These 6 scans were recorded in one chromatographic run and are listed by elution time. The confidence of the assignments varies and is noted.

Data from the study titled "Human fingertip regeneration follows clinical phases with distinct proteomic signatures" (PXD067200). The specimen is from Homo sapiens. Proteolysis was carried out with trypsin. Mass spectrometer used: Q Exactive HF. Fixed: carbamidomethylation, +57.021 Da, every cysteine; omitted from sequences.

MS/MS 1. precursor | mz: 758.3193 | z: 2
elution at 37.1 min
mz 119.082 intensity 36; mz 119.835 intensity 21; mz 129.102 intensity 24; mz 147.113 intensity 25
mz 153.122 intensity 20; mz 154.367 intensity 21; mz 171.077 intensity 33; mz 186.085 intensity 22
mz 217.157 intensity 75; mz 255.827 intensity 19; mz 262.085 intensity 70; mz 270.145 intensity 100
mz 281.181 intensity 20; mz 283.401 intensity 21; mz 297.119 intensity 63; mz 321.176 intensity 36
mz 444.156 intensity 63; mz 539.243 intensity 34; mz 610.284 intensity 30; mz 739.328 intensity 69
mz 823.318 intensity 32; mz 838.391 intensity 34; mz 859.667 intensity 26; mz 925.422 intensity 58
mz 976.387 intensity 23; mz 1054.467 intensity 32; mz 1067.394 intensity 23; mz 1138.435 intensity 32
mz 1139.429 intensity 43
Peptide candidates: {"EGQM[+15.9949]ESVEAAM[+15.9949]SSK": "99%"}
Bonds covered: 8 of 13; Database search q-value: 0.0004; From protein: Thyroxine-binding globulin (SERPINA7, P05543); Order not fixed by the main ion series: E1-M4, A10-M11
Peak identities:
147.113 y1
321.176 y3
539.243 y5
610.284 y6
739.328 y7
838.391 y8
925.422 y9
1054.467 y10
129.102 y1-18
297.119 b3-18
444.156 b4-18
186.085 int(GQ)

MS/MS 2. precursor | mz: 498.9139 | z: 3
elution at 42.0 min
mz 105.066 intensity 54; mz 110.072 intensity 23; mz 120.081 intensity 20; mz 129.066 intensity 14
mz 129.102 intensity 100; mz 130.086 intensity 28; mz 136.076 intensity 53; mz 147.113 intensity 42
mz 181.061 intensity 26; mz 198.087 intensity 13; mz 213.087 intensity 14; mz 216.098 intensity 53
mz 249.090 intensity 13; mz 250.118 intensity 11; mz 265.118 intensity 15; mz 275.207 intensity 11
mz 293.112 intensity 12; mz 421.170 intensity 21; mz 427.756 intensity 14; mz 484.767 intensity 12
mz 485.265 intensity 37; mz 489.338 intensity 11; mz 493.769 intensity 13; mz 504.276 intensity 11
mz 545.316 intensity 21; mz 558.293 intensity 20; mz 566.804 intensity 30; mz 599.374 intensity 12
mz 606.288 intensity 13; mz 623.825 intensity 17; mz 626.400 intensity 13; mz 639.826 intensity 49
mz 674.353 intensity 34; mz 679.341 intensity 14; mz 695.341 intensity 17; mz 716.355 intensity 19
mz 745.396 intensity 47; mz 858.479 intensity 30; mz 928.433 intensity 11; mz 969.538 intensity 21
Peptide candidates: {"M[+15.9949]TNYDVEHTIKK": "99%"}
Bonds covered: 9 of 11; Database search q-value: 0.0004; From protein: Annexin A6 (ANXA6, P08133); Order not fixed by the main ion series: V6-E7, T9-I10
Peak identities:
147.113 y1
275.207 y2
489.338 y4
626.400 y5
427.756 y7^2
969.538 y8
485.265 y8^2
566.804 y9^2
623.825 y10^2
674.353 y11^2
249.090 b2
129.102 y1-18
130.086 y1-17
558.293 y9-17^2
110.072 immonium H
136.076 immonium Y

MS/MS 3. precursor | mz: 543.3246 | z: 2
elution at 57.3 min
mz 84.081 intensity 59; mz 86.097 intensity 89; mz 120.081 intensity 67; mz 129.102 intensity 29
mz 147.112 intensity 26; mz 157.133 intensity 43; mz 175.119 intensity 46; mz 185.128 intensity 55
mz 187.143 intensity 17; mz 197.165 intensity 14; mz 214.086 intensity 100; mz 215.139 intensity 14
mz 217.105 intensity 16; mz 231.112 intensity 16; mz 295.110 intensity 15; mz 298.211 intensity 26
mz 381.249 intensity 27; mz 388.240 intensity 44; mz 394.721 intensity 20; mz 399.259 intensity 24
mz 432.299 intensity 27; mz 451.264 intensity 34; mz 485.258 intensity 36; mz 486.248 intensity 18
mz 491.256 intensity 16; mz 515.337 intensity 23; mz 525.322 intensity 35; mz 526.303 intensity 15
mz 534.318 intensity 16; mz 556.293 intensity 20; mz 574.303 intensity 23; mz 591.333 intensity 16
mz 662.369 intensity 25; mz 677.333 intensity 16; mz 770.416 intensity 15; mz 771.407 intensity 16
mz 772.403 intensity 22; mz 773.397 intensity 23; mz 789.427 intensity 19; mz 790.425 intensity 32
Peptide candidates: {"ALLTLADGRR": "99%"}
Bonds covered: 6 of 9; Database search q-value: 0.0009; From protein: Annexin A3 (ANXA3, P12429); Order not fixed by the main ion series: A1-L2, A6-D7, G8-R9
Peak identities:
175.119 y1
388.240 y3
574.303 y5
394.721 y7^2
451.264 y8^2
185.128 b2
298.211 b3
399.259 b4
485.258 y4-18
556.293 y5-18
771.407 y7-17
381.249 b4-18
157.133 a2
534.318 prec-18^2
187.143 int(LT-28)
215.139 int(LT)
86.097 immonium L/I

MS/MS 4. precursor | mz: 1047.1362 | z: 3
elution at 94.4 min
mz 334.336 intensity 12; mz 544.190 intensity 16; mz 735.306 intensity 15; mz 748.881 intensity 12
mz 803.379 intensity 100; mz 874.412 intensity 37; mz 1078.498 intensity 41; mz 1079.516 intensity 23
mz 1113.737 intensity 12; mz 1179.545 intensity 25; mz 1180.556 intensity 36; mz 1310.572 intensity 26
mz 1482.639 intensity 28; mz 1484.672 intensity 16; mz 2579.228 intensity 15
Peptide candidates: {"YRGDQDATM[+15.9949]SILDISM[+15.9949]MTGFAPDTDDLK": "80%", "YRGDQDATM[+15.9949]SILDISMM[+15.9949]TGFAPDTDDLK": "5%"}
From protein: Complement C3 (C3, P01024)
Peak identities (top candidate):
803.379 y7
874.412 y8
1078.498 y10
1179.545 y11
1310.572 y12
735.306 b6
1482.639 b13
1180.556 y11 iso1

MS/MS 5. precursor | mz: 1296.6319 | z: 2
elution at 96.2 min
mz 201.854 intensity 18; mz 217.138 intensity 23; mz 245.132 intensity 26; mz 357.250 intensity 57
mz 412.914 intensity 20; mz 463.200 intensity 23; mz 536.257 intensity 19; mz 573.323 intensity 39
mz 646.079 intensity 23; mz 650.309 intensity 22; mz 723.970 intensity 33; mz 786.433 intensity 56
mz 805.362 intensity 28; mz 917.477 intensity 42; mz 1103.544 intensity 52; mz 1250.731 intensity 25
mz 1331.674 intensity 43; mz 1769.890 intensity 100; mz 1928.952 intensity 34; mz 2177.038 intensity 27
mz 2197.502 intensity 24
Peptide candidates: {"LMEQYGTPNNIDIWMGGVSEPLK": "90%"}
Bonds covered: 8 of 22; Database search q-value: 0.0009; From protein: Myeloperoxidase (MPO, P05164); Order not fixed by the main ion series: L1-M2, E3-T7, P8-I11, D12-I13, G16-V18, S19-E20, P21-K23
Peak identities:
357.250 y3
573.323 y5
786.433 y8
917.477 y9
1103.544 y10
1331.674 y12
1769.890 y16
245.132 b2
805.362 b7-18
217.138 a2

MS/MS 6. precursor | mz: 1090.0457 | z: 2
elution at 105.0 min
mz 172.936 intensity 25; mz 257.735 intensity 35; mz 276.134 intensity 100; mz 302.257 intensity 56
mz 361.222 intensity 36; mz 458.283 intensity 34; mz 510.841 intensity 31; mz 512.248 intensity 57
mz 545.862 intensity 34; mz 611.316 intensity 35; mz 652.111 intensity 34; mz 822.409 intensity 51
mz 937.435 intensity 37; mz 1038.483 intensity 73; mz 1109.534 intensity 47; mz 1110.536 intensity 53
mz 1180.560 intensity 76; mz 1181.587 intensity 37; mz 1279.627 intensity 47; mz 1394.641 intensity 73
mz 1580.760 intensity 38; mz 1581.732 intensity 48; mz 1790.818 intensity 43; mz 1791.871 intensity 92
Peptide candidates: {"AGFLPLWDVAATDFGQTNQK": "90%"}
Bonds covered: 6 of 19; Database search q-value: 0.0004; From protein: Collagen alpha-3(V) chain (COL5A3, P25940); Order not fixed by the main ion series: A1-F3, L4-D8, F14-K20
Peak identities:
822.409 y7
937.435 y8
1038.483 y9
1180.560 y11
1279.627 y12
276.134 b3
512.248 int(PLWD)
611.316 int(PLWDV)